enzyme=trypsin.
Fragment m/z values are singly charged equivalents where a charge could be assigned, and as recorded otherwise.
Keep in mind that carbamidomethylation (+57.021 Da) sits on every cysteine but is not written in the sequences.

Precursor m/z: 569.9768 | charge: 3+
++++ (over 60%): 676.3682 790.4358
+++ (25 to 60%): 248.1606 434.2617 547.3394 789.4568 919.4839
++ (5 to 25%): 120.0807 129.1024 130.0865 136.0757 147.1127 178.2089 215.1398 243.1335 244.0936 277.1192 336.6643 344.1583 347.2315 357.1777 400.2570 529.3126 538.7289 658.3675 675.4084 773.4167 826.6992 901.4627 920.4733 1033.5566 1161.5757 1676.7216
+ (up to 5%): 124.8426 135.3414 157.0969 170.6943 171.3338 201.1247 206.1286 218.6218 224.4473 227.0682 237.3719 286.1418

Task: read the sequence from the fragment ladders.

The neutral mass of the precursor (m/z 569.9768, 3+) is 1706.909 Da.

y series from the C-terminal end, starting value H2O + H+ (19.018):
y1 147.1127: +128.0949 = K
y2 248.1606: +101.0479 = T
y3 347.2315: +99.0709 = V
y4 434.2617: +87.0302 = S
y5 547.3394: +113.0777 = L/I
y6 675.4084: +128.0690 = Q
y7 790.4358: +115.0274 = D
y8 919.4839: +129.0481 = E
Last y ion to whole peptide (MH+): 788.43 = an unresolved gap

With a proton (1.007) as the starting point, the b ladder from the N-terminus reads:
b? 400.2570: +399.2497 = an unresolved gap
b? 676.3682: +276.1112 = perhaps E + F (order unknown)
b? 789.4568: +113.0886 = L/I
b? 1161.5757: +372.1189 = an unresolved gap

So far the sequence reads [399.2497 Da][276.1112 Da]LEDQLSVTK, with masses in place of the unread parts. Any L could be I.

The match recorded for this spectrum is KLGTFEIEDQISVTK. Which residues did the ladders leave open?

Gap 399.2497 -> KLGT (399.248)
Gap 276.1112 -> FE (276.111)
Calculated mass 1706.909 Da; observed 1706.909 Da.

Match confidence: 99%
Fragment assignments: 676.3682 -> b6, 790.4358 -> y7, 547.3394 -> y5, 434.2617 -> y4, 789.4568 -> b7, 919.4839 -> y8, 248.1606 -> y2, 129.1024 -> y1-H2O, 658.3675 -> b6-H2O, 901.4627 -> b8-NH3, 215.1398 -> internal-EI-CO, 1161.5757 -> b10, 243.1335 -> internal-EI, 244.0936 -> internal-DQ, 400.2570 -> b4, 347.2315 -> y3, 147.1127 -> y1, 130.0865 -> y1-NH3, 120.0807 -> imm. F, 675.4084 -> y6, 773.4167 -> y7-NH3, 529.3126 -> b5-H2O, 357.1777 -> internal-DQI, 277.1192 -> internal-FE, 201.1247 -> internal-IS